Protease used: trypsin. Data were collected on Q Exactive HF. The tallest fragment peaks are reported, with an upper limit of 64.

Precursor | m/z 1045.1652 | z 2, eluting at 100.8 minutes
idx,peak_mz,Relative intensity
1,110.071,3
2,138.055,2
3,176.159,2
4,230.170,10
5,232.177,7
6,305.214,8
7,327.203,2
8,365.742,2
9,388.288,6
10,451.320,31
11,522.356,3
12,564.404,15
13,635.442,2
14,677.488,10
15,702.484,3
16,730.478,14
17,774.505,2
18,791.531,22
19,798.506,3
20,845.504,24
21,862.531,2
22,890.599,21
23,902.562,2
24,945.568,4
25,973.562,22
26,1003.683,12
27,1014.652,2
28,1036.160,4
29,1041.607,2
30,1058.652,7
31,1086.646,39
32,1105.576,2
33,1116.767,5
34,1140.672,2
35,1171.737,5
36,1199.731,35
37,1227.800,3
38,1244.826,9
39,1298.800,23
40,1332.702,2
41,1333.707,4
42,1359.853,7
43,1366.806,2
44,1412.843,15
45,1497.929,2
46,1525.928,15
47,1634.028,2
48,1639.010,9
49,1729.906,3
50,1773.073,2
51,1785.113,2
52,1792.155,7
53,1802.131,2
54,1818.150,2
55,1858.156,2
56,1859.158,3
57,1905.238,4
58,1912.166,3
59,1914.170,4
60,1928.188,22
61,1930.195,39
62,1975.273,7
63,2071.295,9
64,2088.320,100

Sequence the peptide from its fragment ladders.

The neutral mass of the precursor (m/z 1045.1652, 2+) is 2088.316 Da.

With water plus a proton (19.018) as the starting point, the y ladder from the C-terminus reads:
y1 451.320: +432.302 = K(+304.21)
y2 564.404: +113.084 = L/I
y3 677.488: +113.084 = L/I
y4 791.531: +114.043 = N
y5 890.599: +99.068 = V
y6 1003.683: +113.084 = L/I
y7 1116.767: +113.084 = L/I
y8 1244.826: +128.059 = Q
y9 1359.853: +115.027 = D
y10 1792.155: +432.302 = K(+304.21)
y11 1905.238: +113.083 = L/I
Mass difference, last y ion to MH+: 184.09 = perhaps P + S (order unknown)

The b ions, taken from the N-terminus, build up from a proton (1.007):
b 730.478: +729.471 = a gap, not read here
b 845.504: +115.026 = D
b 973.562: +128.058 = Q
b 1086.646: +113.084 = L/I
b 1199.731: +113.085 = L/I
b 1298.800: +99.069 = V
b 1412.843: +114.043 = N
b 1525.928: +113.085 = L/I
b 1639.010: +113.082 = L/I
Interval from the last b ion to the full peptide (MH+ less H2O): 432.30 = K(+304.21)

Partial sequence: (184.09 Da)LK[TMTpro]DQLLVNLLK[TMTpro]. L stands for leucine or isoleucine, which have the same mass.

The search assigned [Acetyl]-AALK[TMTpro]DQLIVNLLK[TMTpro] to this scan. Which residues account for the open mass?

[Acetyl]-AA accounts for the 184.09 gap (calc. 184.085).
Calculated mass 2088.317 Da; observed 2088.316 Da.

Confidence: 99%
Peak identities: 305.21 -> tag ion | 327.20 -> internal IVN | 451.32 -> y1 | 564.40 -> y2 | 677.49 -> y3 | 702.48 -> a4 | 730.48 -> b4 | 774.51 -> y4-NH3 | 791.53 -> y4 | 845.50 -> b5 | 890.60 -> y5 | 945.57 -> a6 | 973.56 -> b6 | 1003.68 -> y6 | 1036.16 -> parent-H2O^2+ | 1058.65 -> a7 | 1086.65 -> b7 | 1116.77 -> y7 | 1171.74 -> a8 | 1199.73 -> b8 | 1227.80 -> y8-NH3 | 1244.83 -> y8 | 1298.80 -> b9 | 1359.85 -> y9 | 1412.84 -> b10 | 1497.93 -> a11 | 1525.93 -> b11 | 1639.01 -> b12 | 1792.16 -> y10 | 1905.24 -> y11